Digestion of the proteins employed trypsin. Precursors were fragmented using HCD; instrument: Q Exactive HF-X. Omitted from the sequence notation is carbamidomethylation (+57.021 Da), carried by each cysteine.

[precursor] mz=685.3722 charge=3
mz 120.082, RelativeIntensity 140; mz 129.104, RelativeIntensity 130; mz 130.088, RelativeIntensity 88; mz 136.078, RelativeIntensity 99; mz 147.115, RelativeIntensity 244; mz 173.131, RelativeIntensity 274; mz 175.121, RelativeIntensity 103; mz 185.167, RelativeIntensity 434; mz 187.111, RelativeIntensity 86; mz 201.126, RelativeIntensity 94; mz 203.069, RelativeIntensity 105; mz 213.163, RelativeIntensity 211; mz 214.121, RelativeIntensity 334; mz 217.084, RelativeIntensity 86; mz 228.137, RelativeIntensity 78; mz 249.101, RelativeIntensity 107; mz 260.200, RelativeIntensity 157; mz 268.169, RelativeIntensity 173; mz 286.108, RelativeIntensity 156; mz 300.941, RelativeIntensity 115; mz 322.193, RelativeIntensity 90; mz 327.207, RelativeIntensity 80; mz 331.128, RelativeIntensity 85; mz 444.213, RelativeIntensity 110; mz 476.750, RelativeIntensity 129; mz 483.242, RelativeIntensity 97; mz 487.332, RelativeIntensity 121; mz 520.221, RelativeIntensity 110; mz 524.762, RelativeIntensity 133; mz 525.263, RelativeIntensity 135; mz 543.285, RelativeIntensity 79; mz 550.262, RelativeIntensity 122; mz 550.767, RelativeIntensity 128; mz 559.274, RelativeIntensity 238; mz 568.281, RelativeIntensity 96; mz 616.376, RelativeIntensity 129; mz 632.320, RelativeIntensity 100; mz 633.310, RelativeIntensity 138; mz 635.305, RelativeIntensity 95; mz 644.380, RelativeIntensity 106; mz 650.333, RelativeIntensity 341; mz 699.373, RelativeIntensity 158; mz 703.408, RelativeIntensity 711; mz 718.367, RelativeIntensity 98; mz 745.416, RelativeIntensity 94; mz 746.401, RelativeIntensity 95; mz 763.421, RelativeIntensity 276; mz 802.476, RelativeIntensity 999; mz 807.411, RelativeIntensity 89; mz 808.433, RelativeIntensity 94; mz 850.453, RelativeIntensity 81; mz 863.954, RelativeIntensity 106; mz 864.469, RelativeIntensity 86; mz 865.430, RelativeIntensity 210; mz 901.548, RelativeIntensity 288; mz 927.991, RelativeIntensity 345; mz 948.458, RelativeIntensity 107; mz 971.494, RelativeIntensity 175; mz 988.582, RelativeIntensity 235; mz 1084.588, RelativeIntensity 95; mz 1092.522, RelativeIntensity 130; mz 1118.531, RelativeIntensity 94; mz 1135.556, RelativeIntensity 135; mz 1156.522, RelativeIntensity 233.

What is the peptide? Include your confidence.
QHVGDLLSDTSVVSENLLK
Match confidence: almost certain

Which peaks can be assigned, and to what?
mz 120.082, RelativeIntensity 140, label ?; mz 129.104, RelativeIntensity 130, label y1-H2O; mz 130.088, RelativeIntensity 88, label y1-NH3; mz 136.078, RelativeIntensity 99, label ?; mz 147.115, RelativeIntensity 244, label y1; mz 173.131, RelativeIntensity 274, label int LS-CO; mz 175.121, RelativeIntensity 103, label ?; mz 185.167, RelativeIntensity 434, label ?; mz 187.111, RelativeIntensity 86, label int SV; mz 201.126, RelativeIntensity 94, label int LS; mz 203.069, RelativeIntensity 105, label int SD; mz 213.163, RelativeIntensity 211, label ?; mz 214.121, RelativeIntensity 334, label ?; mz 217.084, RelativeIntensity 86, label int DT; mz 228.137, RelativeIntensity 78, label int NL; mz 249.101, RelativeIntensity 107, label b2-NH3; mz 260.200, RelativeIntensity 157, label y2; mz 268.169, RelativeIntensity 173, label ?; mz 286.108, RelativeIntensity 156, label ?; mz 300.941, RelativeIntensity 115, label ?; mz 322.193, RelativeIntensity 90, label ?; mz 327.207, RelativeIntensity 80, label ?; mz 331.128, RelativeIntensity 85, label int SEN; mz 444.213, RelativeIntensity 110, label int SENL; mz 476.750, RelativeIntensity 129, label ?; mz 483.242, RelativeIntensity 97, label b9++; mz 487.332, RelativeIntensity 121, label y4; mz 520.221, RelativeIntensity 110, label b5-NH3; mz 524.762, RelativeIntensity 133, label b10-H2O++; mz 525.263, RelativeIntensity 135, label b10-H2O++ 13C; mz 543.285, RelativeIntensity 79, label ?; mz 550.262, RelativeIntensity 122, label ?; mz 550.767, RelativeIntensity 128, label ?; mz 559.274, RelativeIntensity 238, label ?; mz 568.281, RelativeIntensity 96, label b11-H2O++; mz 616.376, RelativeIntensity 129, label y5; mz 632.320, RelativeIntensity 100, label b6-H2O; mz 633.310, RelativeIntensity 138, label b6-NH3; mz 635.305, RelativeIntensity 95, label ?; mz 644.380, RelativeIntensity 106, label ?; mz 650.333, RelativeIntensity 341, label b6; mz 699.373, RelativeIntensity 158, label ?; mz 703.408, RelativeIntensity 711, label y6; mz 718.367, RelativeIntensity 98, label ?; mz 745.416, RelativeIntensity 94, label b7-H2O; mz 746.401, RelativeIntensity 95, label b7-NH3; mz 763.421, RelativeIntensity 276, label b7; mz 802.476, RelativeIntensity 999, label y7; mz 807.411, RelativeIntensity 89, label ?; mz 808.433, RelativeIntensity 94, label y15-NH3++; mz 850.453, RelativeIntensity 81, label b8; mz 863.954, RelativeIntensity 106, label ?; mz 864.469, RelativeIntensity 86, label ?; mz 865.430, RelativeIntensity 210, label ?; mz 901.548, RelativeIntensity 288, label y8; mz 927.991, RelativeIntensity 345, label ?; mz 948.458, RelativeIntensity 107, label b9-NH3; mz 971.494, RelativeIntensity 175, label ?; mz 988.582, RelativeIntensity 235, label y9; mz 1084.588, RelativeIntensity 95, label ?; mz 1092.522, RelativeIntensity 130, label ?; mz 1118.531, RelativeIntensity 94, label ?; mz 1135.556, RelativeIntensity 135, label b11-H2O; mz 1156.522, RelativeIntensity 233, label ?.

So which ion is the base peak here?
Peak at m/z 802.476, assigned y7: the last 7 residues (VSENLLK), charge 1+.

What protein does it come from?
RDD family protein (RAK27_04990, A0AAW9K2P3, Carnobacterium maltaromaticum), residues 230 to 248.

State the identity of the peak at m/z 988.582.
The peak at m/z 988.582 is y9: the last 9 residues (SVVSENLLK), charge 1+.